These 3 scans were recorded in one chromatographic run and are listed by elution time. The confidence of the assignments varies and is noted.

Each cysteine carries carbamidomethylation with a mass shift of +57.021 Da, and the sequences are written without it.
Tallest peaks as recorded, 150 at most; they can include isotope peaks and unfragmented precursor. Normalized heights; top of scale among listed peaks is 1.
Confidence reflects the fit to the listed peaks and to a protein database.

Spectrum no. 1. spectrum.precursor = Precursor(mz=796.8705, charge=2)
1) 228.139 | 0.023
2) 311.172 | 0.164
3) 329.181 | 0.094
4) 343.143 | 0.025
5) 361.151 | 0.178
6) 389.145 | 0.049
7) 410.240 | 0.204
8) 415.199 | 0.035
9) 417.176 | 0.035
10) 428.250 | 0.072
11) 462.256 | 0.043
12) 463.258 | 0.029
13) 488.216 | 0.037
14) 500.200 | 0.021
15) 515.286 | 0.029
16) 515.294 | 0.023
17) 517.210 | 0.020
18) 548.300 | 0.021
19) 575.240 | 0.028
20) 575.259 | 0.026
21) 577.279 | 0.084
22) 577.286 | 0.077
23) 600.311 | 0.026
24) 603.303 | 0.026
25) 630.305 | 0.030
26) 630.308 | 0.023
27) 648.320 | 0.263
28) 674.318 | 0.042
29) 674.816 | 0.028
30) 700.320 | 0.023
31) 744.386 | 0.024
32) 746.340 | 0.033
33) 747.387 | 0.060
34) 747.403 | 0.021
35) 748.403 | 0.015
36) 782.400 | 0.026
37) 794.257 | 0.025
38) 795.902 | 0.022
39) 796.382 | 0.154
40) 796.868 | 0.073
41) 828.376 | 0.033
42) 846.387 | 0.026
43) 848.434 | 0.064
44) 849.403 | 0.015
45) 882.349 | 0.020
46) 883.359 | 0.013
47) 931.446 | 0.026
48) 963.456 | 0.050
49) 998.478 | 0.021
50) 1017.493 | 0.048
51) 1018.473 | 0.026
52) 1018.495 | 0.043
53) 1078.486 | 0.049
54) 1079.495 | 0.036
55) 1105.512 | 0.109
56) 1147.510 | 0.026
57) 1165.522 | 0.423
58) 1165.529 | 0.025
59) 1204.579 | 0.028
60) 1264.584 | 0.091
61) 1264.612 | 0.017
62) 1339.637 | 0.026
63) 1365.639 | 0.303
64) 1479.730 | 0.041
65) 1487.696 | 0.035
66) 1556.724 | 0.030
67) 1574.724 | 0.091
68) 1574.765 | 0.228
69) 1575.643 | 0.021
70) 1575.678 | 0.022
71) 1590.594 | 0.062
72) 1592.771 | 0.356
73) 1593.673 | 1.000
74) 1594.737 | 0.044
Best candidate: AD[Dehydrated]GYVSSGYYGSGVTK
Probability correct: 0.35
Lower-ranked matches: another sequence or form (0.65)
Ion assignments: [(361.151, "a4"), (1105.512, "y11"), (389.145, "b4"), (488.216, "b5"), (1204.579, "y12"), (575.240, "b6"), (931.446, "y9"), (1018.473, "y10"), (548.300, "y6"), (882.349, "b9"), (883.359, "b9 M+1")]

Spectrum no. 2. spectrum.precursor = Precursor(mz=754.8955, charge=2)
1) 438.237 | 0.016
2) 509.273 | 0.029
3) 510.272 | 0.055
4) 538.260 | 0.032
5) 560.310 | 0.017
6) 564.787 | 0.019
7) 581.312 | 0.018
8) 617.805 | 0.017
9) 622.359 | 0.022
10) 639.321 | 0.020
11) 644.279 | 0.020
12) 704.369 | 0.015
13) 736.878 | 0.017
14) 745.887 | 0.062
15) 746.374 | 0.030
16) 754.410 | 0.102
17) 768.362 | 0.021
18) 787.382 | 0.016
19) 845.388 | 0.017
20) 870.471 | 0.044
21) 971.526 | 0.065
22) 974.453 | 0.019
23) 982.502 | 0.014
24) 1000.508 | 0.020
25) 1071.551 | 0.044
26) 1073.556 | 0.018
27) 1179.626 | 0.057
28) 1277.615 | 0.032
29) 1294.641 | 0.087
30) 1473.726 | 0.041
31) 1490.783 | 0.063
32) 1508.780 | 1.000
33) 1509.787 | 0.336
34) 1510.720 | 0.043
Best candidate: TLDAHTFTLAYQK
Probability correct: 0.99
Lower-ranked matches: -
Ion assignments: [(1508.780, "parent"), (1509.787, "parent M+1"), (1294.641, "y11"), (971.526, "y8"), (745.887, "parent-18^2"), (1179.626, "y10"), (510.272, "a5"), (1071.551, "b10"), (870.471, "y7"), (1277.615, "y11-17"), (538.260, "b5"), (746.374, "parent-17^2"), (509.273, "y4"), (622.359, "y5"), (768.362, "b7-18"), (639.321, "b6"), (1000.508, "b9"), (581.312, "y10-18^2"), (617.805, "b11^2"), (438.237, "y3"), (704.369, "y12^2"), (982.502, "b9-18")]

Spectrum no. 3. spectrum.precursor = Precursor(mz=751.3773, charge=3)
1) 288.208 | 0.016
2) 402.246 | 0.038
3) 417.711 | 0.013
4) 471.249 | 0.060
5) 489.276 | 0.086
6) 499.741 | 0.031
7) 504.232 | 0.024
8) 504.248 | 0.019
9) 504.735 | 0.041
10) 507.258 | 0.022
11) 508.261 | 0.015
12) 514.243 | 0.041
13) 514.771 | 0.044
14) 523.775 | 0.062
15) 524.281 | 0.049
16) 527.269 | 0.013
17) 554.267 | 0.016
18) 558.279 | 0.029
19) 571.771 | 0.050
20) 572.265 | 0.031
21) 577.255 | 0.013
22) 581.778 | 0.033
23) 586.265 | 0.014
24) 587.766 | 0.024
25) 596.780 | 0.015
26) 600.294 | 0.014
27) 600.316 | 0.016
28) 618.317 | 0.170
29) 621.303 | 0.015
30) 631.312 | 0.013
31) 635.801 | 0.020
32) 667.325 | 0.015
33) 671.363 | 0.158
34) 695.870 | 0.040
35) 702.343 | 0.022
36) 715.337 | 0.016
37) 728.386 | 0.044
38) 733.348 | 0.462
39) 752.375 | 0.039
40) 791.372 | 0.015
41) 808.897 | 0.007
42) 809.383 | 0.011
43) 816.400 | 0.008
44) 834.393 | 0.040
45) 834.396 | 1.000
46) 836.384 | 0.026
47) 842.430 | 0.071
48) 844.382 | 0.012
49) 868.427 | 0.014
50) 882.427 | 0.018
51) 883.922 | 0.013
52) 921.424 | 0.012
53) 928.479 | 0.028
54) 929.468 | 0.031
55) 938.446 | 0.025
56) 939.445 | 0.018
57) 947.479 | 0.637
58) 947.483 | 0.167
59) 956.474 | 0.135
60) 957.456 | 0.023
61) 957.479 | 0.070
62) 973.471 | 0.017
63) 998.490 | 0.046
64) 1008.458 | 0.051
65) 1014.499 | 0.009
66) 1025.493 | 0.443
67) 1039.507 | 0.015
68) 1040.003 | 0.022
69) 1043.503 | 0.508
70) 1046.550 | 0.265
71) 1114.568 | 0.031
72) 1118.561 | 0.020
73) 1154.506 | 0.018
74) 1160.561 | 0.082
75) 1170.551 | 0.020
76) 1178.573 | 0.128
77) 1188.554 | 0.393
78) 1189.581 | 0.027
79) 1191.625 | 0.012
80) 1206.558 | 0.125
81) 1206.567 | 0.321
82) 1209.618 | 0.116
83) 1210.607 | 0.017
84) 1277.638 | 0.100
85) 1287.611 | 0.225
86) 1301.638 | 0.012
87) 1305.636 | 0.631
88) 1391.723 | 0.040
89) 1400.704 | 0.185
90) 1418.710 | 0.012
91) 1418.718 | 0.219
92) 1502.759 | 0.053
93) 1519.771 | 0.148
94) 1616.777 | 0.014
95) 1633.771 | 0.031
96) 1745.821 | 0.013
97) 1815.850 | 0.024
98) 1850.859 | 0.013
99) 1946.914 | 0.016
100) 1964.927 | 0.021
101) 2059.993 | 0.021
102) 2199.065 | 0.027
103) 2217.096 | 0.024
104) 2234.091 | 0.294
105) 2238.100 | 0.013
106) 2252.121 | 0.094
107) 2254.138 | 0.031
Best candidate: unassigned

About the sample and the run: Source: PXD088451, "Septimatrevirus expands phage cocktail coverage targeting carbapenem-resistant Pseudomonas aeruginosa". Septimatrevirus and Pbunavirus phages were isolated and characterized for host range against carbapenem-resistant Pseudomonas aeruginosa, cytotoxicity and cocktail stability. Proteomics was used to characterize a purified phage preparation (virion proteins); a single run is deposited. The proteins underwent trypsin digestion. Analysis was carried out on timsTOF HT.